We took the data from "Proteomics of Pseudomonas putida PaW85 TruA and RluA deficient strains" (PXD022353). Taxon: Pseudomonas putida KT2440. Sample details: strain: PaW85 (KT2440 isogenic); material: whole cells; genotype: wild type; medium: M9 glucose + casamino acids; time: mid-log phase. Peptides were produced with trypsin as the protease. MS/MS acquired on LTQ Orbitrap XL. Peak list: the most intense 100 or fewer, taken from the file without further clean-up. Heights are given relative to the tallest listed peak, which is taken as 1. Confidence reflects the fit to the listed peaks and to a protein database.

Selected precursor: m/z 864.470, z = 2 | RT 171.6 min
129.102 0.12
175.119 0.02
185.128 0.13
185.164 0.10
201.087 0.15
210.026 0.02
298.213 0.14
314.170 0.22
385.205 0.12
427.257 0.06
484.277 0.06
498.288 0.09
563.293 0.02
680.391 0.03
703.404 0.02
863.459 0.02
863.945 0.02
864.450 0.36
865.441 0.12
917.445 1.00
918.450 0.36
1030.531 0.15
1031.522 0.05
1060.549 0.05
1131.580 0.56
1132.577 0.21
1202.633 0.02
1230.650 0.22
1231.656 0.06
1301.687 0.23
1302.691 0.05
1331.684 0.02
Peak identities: 175.119 y1 +R, 563.293 y5, 917.445 y8 +PEQ, 1030.531 y9 +I, 1131.580 y10 +T, 1230.650 y11 +V, 1301.687 y12 +A, 201.087 b2 +EA, 314.170 b3 +I, 427.257 b4 +I, 498.288 b5 +A, 680.391 b7-H2O, 185.128 int(AI), 298.213 int(AII), 918.450 y8 13C, 1132.577 y10 13C, 1231.656 y11 13C, 1302.691 y12 13C
Best match: EAIIAVTIPEQPGSFR
Reliability: confident, 99%
PTMs: none; Formula: C78H126N20O24; Matched intensity: 77%; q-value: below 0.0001; Source protein: L-threonine dehydratase (ilvA-I, Q88HB4); Residues: 354-369; Observed mass: 1726.925 Da; Residues the ladder does not order: E1-A2, P9-Q11, P12-F15